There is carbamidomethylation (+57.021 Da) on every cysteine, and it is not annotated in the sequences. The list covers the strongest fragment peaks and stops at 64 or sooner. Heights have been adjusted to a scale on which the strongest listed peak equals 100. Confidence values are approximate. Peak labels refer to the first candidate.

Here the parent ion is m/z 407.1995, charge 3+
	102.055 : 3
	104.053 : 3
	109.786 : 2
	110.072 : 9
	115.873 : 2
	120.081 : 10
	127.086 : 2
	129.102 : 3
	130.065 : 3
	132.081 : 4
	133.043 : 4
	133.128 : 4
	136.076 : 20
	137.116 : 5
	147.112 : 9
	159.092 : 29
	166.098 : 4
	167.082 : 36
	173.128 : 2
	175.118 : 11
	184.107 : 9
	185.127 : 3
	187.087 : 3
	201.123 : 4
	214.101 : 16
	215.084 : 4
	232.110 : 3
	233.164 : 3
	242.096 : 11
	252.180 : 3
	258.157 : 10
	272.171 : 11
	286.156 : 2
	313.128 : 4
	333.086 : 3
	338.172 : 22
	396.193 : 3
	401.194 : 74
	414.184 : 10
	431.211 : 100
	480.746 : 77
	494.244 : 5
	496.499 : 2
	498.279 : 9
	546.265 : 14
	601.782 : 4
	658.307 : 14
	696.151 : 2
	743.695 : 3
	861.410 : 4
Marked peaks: 175.118 (y1) | 272.171 (y2) | 258.157 (y4(2+)) | 338.172 (y5(2+)) | 861.410 (y6) | 431.211 (y6(2+)) | 480.746 (y7(2+)) | 546.265 (y8(2+)) | 498.279 (y4-17) | 658.307 (y5-17) | 242.096 (b2-18) | 232.110 (a2) | 401.194 (parent-18(3+)) | 286.156 (internal VW) | 104.053 (imm M) | 133.043 (imm C(cam)) | 159.092 (imm W)
Leading candidate: QMVWCSRPR [99%]
PTMs: only the fixed ones
Mass error: +1.4 ppm
Explained intensity: 66%
Cleavages seen: 7 of 8
Protein match: Vacuolar protein sorting-associated protein 16 homolog (VPS16, Q9H269)
Location: 267-275
Organism: Homo sapiens
Order not fixed by the main ion series: S6-R7

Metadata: Sample organism: Homo sapiens. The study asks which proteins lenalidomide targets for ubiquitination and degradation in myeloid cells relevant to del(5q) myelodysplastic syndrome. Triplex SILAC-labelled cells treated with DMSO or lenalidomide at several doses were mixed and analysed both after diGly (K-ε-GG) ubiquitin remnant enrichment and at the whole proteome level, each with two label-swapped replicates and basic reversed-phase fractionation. Sample conditions: extract: whole proteome; method: triplex SILAC (light/medium/heavy), basic reversed-phase fractionation, Q Exactive; silac mix: light DMSO, medium lenalidomide 1 uM, heavy lenalidomide 10 uM; fraction: 06. Proteins were cut into peptides with trypsin. Fragmentation type: HCD.